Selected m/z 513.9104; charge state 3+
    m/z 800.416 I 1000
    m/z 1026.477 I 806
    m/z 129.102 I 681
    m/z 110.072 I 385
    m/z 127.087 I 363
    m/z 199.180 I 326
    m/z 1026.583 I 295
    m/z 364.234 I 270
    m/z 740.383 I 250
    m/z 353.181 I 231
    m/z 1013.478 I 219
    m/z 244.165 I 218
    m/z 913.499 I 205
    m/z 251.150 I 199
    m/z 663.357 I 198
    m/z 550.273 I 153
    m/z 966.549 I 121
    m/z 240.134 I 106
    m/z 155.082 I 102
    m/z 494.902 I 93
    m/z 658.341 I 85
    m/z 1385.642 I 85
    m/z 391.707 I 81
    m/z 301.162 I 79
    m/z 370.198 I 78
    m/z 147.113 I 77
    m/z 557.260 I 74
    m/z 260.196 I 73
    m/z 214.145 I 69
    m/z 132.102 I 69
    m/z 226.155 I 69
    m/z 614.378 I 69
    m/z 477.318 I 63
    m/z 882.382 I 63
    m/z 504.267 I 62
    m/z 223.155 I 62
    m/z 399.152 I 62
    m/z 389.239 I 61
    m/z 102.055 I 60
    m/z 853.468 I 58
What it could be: {"GPDEKPEEGPDEKL": "99%"}
Modifications: none | Elemental formula: C65H102N16O27 | Backbone bonds with an ion: 10 of 13 | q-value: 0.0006 | Source protein: MGC86518 protein (serpinf2.S, Q66IN0) | Protein's organism: Xenopus laevis | Termini: one end was not made by the enzyme
Peak labels:
y1: 132.102
y2: 260.196
y3: 389.239
y4: 504.267
y5++: 301.162
y6: 658.341
y9: 1013.478
y12: 1385.642
y13+++: 494.902
b2: 155.082
b4: 399.152
b8: 882.382
a2: 127.087
E immonium: 102.055

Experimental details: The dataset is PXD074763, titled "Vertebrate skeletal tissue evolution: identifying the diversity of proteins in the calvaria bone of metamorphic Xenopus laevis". The specimen is from Xenopus laevis. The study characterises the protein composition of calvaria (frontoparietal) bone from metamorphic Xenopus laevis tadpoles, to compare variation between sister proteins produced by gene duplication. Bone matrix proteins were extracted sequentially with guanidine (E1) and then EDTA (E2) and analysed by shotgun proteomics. Stage NF60 calvaria cleaned with collagenase/trypsin and dried, chondroitinase-treated, then extracted sequentially with 4 M guanidine (E1) and 0.5 M EDTA (E2). SP3 cleanup and trypsin digestion, reversed-phase nanoLC on UltiMate 3000 with Q Exactive HF-X, HCD. Sample conditions: material: calvaria bone (frontoparietal); time: stage NF60 (metamorphic tadpole). Proteolysis: trypsin. Note that the instrument was Q Exactive HF-X. Fragments with a clear isotope pattern were recalculated as singly charged ions.